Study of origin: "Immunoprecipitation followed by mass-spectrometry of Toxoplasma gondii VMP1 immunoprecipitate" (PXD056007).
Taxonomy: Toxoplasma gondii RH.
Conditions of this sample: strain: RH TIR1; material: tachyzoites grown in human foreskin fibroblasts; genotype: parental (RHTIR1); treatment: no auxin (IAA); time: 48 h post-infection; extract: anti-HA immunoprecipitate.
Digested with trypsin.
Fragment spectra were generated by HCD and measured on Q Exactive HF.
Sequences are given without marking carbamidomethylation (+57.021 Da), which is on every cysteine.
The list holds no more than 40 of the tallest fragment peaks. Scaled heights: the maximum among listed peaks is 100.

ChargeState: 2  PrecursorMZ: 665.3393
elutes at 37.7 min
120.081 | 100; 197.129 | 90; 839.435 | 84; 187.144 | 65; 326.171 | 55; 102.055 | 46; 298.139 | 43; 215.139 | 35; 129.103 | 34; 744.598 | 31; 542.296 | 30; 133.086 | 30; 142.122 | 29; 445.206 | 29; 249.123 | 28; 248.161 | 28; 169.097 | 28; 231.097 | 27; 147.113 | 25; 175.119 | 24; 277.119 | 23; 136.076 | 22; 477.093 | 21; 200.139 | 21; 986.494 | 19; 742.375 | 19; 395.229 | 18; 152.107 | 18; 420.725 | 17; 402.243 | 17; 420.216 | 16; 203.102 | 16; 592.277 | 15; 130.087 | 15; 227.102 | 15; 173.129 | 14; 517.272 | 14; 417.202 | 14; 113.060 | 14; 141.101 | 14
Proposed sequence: LTEFPAEFFTK
Assignment confidence: 99%
Competing matches: none
PTMs: none | Chemical formula: C65H92N12O18 | Monoisotopic mass: 1328.6653 Da | Intensity explained: 75% | Bond coverage: 8 of 10 | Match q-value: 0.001 | Neutral mass: 1328.664 Da
Labelled peaks: imm(F) at 120.081, b2-H2O at 197.129, y7 at 839.435, a2 at 187.144, b3-H2O at 326.171, imm(E) at 102.055, internal-PAE at 298.139, b2 at 215.139, y1-H2O at 129.103, y4 at 542.296, internal-EFPA at 445.206, internal-FT at 249.123, y2 at 248.161, internal-PA at 169.097, internal-TE at 231.097, y1 at 147.113, internal-EF at 277.119, y8 at 986.494, y6 at 742.375, y3 at 395.229, y7^2+ at 420.216, internal-TE-CO at 203.102, internal-PAEFF at 592.277, y1-NH3 at 130.087, internal-PA-CO at 141.101